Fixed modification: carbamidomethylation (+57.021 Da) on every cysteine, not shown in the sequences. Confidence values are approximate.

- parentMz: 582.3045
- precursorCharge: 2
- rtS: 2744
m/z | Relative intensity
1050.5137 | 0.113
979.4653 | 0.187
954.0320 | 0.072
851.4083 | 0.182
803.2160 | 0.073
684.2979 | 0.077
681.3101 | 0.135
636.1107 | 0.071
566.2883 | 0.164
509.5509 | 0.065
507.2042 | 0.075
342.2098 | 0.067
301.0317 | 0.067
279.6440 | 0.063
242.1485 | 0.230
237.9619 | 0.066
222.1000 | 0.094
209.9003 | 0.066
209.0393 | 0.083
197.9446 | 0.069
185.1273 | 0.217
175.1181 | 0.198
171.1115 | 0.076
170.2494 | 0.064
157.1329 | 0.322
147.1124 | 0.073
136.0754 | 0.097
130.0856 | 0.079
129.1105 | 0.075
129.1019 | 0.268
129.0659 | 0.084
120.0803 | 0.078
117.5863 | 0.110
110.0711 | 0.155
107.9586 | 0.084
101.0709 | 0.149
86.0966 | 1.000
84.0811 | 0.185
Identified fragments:
y1 175.1181
y4 566.2883
y5 681.3101
y10 1050.5137
b2 185.1273
b3 242.1485
a2 157.1329
internal AG-CO 101.0709
internal AG 129.0659
internal GL 171.1115
internal DVYE 507.2042
L/I immonium 86.0966
Y immonium 136.0754
Best hit: LAGAGLDVYER (99%)
Chemical formula: C51H82N14O17 | Mass error: -3.3 ppm | Intensity explained: 54% | Cleavages seen: 6 of 10 | Protein match: 2-oxo-carboxylic acid reductase (Glyoxalate reductase) (2-ketoaldonate reductase) (tiaE, A0A0K2GCF5) | Organism: Nitrospira moscoviensis | Observed mass: 1162.594 Da | Residues the ladder does not order: A4-L6, V8-E10

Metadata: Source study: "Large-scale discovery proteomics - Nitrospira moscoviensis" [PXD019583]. The sample comes from Nitrospira moscoviensis. Experimental condition: run type: fraction series; strain: M-1; genome: NZ_CP011801.1; material: cells; medium: NOB mineral salts medium with nitrite; setting: membrane bioreactor, steady state; extract: soluble protein fraction, high pH reversed-phase fractionated; fraction: high pH fraction 8. The proteins were cleaved with trypsin. The spectra were recorded on Q Exactive.